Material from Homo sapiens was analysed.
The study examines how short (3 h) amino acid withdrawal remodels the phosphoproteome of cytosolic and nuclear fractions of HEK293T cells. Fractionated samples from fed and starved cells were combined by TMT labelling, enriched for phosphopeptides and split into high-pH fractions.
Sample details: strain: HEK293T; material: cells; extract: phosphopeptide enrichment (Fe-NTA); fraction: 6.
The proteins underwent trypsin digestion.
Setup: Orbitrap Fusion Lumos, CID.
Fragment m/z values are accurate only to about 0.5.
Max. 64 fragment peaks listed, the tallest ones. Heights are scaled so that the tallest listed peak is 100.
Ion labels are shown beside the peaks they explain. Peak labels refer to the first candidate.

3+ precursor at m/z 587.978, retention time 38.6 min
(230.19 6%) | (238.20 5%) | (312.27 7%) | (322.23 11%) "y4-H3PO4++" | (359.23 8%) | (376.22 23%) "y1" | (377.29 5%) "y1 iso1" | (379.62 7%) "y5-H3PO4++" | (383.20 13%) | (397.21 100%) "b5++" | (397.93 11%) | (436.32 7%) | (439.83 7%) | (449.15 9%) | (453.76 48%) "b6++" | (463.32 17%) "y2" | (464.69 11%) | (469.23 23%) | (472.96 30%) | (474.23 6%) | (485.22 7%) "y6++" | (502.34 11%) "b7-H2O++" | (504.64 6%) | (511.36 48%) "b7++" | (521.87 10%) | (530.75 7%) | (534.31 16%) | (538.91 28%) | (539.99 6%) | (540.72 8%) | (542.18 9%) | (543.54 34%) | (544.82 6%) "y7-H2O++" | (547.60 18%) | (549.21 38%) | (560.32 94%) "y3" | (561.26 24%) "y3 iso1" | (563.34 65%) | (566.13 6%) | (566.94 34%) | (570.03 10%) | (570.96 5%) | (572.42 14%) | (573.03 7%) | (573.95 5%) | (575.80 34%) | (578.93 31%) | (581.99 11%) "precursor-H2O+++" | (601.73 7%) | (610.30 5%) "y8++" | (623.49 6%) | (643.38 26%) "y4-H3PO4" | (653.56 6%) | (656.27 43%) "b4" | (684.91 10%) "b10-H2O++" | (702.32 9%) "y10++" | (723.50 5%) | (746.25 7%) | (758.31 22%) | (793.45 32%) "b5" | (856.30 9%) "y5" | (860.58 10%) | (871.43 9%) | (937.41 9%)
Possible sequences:
1. (tmt)-EPSLHLDT(ph)PSK(tmt) (confidence 0.99)
Bonds covered: 9 of 10
Source protein: DNA topoisomerase 2-binding protein 1 (TOPBP1, Q92547)
Protein positions: 815-825
Observed mass: 1760.912 Da